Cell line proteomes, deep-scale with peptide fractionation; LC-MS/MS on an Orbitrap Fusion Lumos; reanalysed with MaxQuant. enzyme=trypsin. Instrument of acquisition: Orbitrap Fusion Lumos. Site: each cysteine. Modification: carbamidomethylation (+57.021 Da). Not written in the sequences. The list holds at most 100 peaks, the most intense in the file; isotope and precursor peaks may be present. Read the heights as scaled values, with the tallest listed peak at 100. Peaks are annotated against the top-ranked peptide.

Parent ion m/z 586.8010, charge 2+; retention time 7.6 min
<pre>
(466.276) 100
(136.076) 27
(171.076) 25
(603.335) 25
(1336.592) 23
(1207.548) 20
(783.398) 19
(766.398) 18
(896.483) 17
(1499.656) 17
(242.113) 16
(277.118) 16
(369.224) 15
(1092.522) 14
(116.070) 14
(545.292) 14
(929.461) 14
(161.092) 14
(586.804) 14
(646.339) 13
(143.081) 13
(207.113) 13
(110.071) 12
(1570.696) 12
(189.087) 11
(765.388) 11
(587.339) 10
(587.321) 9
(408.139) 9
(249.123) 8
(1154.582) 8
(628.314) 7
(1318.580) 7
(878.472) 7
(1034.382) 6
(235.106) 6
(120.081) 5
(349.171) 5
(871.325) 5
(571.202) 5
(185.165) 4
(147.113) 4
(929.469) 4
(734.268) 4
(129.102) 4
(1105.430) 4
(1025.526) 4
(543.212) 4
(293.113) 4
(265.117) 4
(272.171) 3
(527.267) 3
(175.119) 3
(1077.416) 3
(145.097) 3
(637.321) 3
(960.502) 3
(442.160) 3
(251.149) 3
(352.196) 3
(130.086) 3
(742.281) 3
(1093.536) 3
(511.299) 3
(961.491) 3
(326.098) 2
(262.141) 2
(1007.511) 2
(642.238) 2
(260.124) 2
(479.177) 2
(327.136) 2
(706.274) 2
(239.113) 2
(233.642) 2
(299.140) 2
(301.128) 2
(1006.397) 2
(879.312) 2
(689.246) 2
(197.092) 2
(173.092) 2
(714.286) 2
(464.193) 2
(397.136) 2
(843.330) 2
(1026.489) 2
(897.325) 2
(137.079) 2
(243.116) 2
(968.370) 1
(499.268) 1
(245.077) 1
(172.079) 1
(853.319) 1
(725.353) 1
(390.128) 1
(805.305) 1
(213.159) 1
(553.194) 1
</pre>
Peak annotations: 110.071 is H immonium, 120.081 is F immonium, 129.102 is y1-H2O, 130.086 is y1-NH3, 147.113 is y1, 249.123 is a2, 262.141 is y2, 277.118 is b2, 349.171 is y3, 352.196 is int(IHT), 545.292 is y5, 586.804 is p(2+), 628.314 is b5, 646.339 is y6, 765.388 is y7-H2O, 783.398 is y7, 878.472 is y8-H2O, 896.483 is y8, 1007.511 is y9-H2O, 1025.526 is y9, 1026.489 is b9
Candidates:
- FEIHTPVSDK (high)
Calculated monoisotopic mass: 1171.5873 Da
Mass error: +0.1 ppm
Bond coverage: 8 of 9
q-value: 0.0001
Stretches of unproven order: P6-V7